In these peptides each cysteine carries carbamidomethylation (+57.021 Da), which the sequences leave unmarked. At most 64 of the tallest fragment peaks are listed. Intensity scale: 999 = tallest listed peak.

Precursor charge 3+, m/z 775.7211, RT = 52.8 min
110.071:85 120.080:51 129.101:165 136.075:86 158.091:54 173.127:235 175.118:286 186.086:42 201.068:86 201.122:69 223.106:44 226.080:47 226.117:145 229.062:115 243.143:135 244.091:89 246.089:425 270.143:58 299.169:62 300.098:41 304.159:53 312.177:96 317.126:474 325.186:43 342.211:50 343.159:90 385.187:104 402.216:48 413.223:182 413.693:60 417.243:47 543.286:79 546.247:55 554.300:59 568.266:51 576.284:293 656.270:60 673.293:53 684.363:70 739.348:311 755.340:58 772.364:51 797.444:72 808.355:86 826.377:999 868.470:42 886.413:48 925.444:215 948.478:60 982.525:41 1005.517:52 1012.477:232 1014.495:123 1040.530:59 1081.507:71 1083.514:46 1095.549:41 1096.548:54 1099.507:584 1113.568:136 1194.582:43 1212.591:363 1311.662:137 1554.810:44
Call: MNALNEVNKVISSVSYYTHR, firm, 99%
Modifications: none
Formula: C101H161N29O32S
Backbone bonds with an ion: 16 of 19
Protein: Ubiquitin carboxyl-terminal hydrolase 9X (USP9X, Q93008)
Location: 352-371
Neutral mass: 2324.141 Da
Residues whose order the peaks leave open: M1-N2, N5-E6, N8-K9
Explained peaks: 826.377 [y6], 1099.507 [y9], 317.126 [b3], 246.089 [b2], 1212.591 [y10], 739.348 [y5], 576.284 [y4], 175.118 [y1], 173.127 [internal IS-CO], 1012.477 [y8], 925.444 [y7], 413.223 [y3], 1311.662 [y11], 1113.568 [b10], 243.143 [internal NK], 1014.495 [b9], 229.062 [b2-NH3], 312.177 [y2], 343.159 [internal NEV], 244.091 [internal NE], 136.075 [immonium Y], 110.071 [immonium H], 1081.507 [y9-H2O], 201.122 [internal IS], 299.169 [internal NAL], 413.693 [y6^2], 656.270 [b6-NH3], 948.478 [y16^2], 1040.530 [y18^2], 755.340 [b7-NH3], 1096.548 [b10-NH3], 158.091 [y1-NH3], 673.293 [b6], 772.364 [b7], 342.211 [internal VNK], 226.080 [internal NE-H2O], 1194.582 [y10-H2O], 186.086 [internal NA], 1095.549 [b10-H2O], 300.098 [b3-NH3]

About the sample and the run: In terms of species, the sample is from Homo sapiens. The peptides come from proteins digested with trypsin. Frag. method: HCD.